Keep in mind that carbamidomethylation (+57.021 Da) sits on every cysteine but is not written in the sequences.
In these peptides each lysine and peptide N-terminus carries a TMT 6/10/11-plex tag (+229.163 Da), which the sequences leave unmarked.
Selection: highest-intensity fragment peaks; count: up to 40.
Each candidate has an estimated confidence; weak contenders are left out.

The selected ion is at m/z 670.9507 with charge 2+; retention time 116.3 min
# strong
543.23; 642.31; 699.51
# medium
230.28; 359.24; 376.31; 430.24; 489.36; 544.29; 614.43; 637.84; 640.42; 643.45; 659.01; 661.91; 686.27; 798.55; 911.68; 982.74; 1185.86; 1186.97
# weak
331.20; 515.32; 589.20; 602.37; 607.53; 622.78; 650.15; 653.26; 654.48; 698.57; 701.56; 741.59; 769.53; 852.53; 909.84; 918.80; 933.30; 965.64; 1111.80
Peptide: EALVPLLK
Confidence: 99%
Other possibilities: n/a
Modifications: only the fixed ones | Formula: C58[13C]8H115N11[15N]2O15 | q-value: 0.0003 | Protein's organism: Paratrimastix pyriformis | Measured neutral mass: 1339.887 Da | Order not shown by the fragments: none
Labelled peaks:
ion	m/z
y4+	699.51
b4+	642.31
b3+	543.23
y5+	798.55
y1+	376.31
b2+	430.24
y6+	911.68
y2+	489.36
y7+	982.74
b1+	359.24
b4+ M+1	643.45
prec-H2O++	661.91
a4+	614.43
b3+ M+1	544.29
b6+	852.53
a3+	515.32
a1+	331.20
y3+	602.37

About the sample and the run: Species: Paratrimastix pyriformis. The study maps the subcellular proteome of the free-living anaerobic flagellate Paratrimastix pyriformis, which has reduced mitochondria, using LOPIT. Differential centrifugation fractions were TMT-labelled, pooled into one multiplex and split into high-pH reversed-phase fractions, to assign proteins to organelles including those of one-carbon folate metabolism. Conditions of this sample: material: cells; tmt channels: differential centrifugation subcellular fractions (LOPIT). Peptides were produced with trypsin as the protease. Instrument: Orbitrap Fusion; fragmentation: CID. Low-resolution MS/MS; allow 0.5 m/z on fragment masses.